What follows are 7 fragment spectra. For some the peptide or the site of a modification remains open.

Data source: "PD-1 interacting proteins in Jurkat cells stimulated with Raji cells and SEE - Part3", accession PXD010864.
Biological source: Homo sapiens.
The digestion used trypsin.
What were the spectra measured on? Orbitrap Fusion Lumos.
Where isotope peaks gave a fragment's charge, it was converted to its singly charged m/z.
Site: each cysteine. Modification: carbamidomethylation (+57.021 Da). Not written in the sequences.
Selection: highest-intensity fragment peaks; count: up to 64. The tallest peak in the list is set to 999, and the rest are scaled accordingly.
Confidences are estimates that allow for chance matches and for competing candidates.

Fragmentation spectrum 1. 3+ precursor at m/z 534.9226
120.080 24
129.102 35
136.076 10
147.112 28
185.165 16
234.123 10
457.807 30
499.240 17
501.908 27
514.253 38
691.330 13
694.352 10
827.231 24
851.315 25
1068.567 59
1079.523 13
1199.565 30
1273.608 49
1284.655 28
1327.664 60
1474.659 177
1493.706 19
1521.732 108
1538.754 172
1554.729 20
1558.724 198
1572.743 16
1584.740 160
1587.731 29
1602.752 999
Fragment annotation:
147.112  y1
1199.565  y11
1327.664  y12
129.102  y1-H2O
1602.752  prec
Candidates, best first:
  M[Oxidation]QKEITALAPSTMK and a calcium ion in place of two protons (+37.947 Da), position not fixed by the fragments (0.40)
  something unlisted (0.60)

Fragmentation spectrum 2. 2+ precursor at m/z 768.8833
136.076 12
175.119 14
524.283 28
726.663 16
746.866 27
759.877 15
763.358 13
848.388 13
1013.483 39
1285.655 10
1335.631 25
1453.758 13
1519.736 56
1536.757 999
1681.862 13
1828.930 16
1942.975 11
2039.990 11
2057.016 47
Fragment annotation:
175.119  y1
524.283  y4
1285.655  y11
1013.483  b9
759.877  prec-H2O++
1536.757  prec
Candidates, best first:
  NHPGLLLMDTTFR, carrying a sodium ion in place of a proton (+21.982 Da) at an undetermined site (0.40)
  something unlisted (0.60)

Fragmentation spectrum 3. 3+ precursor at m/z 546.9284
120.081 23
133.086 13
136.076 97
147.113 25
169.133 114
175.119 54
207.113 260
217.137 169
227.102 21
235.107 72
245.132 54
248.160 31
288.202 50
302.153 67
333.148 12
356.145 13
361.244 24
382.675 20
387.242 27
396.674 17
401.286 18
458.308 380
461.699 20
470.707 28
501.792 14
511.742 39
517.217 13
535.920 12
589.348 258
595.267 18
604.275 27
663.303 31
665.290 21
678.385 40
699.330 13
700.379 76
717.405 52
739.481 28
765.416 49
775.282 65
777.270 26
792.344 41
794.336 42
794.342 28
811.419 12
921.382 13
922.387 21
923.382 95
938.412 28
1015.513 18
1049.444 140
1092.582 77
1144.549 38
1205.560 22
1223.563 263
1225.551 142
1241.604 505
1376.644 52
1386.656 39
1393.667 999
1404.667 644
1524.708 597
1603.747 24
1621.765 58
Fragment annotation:
147.113  y1
248.160  y2
361.244  y3
678.385  y6
765.416  y7
1015.513  y9
1144.549  y10
1241.604  y11
1404.667  y12
235.107  b2
775.282  b6
1386.656  y12-H2O
207.113  a2
120.081  imm F
136.076  imm Y
Candidates, best first:
  SFYPEEVSSMVLTK and a sodium ion in place of a proton (+21.982 Da), position not fixed by the fragments (0.90)

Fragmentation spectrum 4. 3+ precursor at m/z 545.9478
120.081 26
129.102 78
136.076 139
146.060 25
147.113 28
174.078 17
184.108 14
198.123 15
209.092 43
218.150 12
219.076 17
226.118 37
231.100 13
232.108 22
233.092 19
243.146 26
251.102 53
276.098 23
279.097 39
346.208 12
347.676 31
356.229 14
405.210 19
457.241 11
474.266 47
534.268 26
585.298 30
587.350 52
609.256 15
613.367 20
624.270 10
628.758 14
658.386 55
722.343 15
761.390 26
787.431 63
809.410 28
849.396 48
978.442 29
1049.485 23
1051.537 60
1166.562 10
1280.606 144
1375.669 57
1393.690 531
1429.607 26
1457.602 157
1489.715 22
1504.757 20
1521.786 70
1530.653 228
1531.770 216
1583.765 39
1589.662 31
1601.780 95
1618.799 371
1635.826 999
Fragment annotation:
147.113  y1
218.150  y2
346.208  y3
474.266  y4
587.350  y5
658.386  y6
809.410  y7
405.210  y7++
1051.537  y9
1166.562  y10
1280.606  y11
1393.690  y12
1521.786  y13
761.390  y13++
243.146  b2
356.229  b3
585.298  b5
978.442  b8
1049.485  b9
1489.715  b13
129.102  y1-H2O
457.241  y4-NH3
1375.669  y12-H2O
1504.757  y13-NH3
226.118  b2-NH3
1635.826  prec
Candidates, best first:
  NKLNDLEEALQQAK and a sodium ion in place of a proton (+21.982 Da), position not fixed by the fragments (0.90)

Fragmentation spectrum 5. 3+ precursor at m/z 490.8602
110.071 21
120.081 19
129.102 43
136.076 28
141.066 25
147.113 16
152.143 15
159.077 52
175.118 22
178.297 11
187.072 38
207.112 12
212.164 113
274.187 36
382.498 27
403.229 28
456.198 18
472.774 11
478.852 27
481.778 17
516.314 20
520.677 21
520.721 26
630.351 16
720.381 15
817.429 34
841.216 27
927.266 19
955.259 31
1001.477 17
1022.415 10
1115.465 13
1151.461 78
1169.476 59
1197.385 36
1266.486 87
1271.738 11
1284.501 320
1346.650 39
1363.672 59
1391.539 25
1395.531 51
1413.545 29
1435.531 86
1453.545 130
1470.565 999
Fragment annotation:
175.118  y1
274.187  y2
403.229  y3
516.314  y4
630.351  y5
456.198  y7++
520.721  y8++
1169.476  y9
1284.501  y10
1413.545  y11
187.072  b2
841.216  b7
955.259  b8
1197.385  b10
1022.415  y8-H2O
1151.461  y9-H2O
1266.486  y10-H2O
1395.531  y11-H2O
159.077  a2
927.266  a8
1470.565  prec
Candidates, best first:
  GEDEEENNLEVR with a calcium ion in place of two protons (+37.947 Da) (unlocalised) (0.90)

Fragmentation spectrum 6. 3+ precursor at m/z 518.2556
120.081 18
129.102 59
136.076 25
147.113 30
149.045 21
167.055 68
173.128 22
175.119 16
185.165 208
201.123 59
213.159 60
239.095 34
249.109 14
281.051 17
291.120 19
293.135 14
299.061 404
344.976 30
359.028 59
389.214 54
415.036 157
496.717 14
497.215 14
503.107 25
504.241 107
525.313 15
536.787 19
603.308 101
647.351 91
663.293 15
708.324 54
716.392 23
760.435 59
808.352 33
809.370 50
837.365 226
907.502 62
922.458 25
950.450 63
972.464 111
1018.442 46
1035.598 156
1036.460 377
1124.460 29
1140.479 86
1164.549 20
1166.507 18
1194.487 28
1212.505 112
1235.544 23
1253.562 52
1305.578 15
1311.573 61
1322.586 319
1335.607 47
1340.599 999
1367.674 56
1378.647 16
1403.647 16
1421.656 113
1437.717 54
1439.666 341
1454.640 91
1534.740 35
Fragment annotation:
147.113  y1
389.214  y4
504.241  y5
603.308  y6
716.392  y7
1140.479  y11
1253.562  y12
1340.599  y13
1439.666  y14
213.159  b2
708.324  b7
837.365  b8
950.450  b9
1164.549  b11
1335.607  b13
129.102  y1-H2O
201.123  y2-NH3
1322.586  y13-H2O
1421.656  y14-H2O
185.165  a2
809.370  a8
922.458  a9
Candidates, best first:
  LVSIGAEEIVDGNAK with a calcium ion in place of two protons (+37.947 Da); the site is not settled (0.90)

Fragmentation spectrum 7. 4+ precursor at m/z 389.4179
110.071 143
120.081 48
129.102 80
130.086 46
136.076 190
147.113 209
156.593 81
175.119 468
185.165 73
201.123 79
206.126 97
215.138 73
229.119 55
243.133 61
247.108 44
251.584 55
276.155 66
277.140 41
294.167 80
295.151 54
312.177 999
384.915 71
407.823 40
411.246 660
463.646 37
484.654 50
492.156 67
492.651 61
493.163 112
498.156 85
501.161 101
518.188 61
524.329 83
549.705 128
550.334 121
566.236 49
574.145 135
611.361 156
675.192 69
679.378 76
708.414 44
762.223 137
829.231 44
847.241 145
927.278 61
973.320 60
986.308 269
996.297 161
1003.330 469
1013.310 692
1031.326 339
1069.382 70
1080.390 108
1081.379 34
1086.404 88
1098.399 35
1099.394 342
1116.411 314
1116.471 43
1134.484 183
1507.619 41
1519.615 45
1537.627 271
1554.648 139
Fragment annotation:
175.119  y1
312.177  y2
156.593  y2++
411.246  y3
206.126  y3++
524.329  y4
611.361  y5
708.414  y6
1134.484  y10
574.145  b4
847.241  b7
1031.326  b9
294.167  y2-H2O
295.151  y2-NH3
1116.471  y10-H2O
829.231  b7-H2O
1013.310  b9-H2O
1003.330  a9
384.915  prec-H2O++++
1554.648  prec
201.123  SI internal
110.071  imm H
136.076  imm Y
Candidates, best first:
  QEYDESGPSIVHR, carrying a calcium ion in place of two protons (+37.947 Da) at an undetermined site (0.90)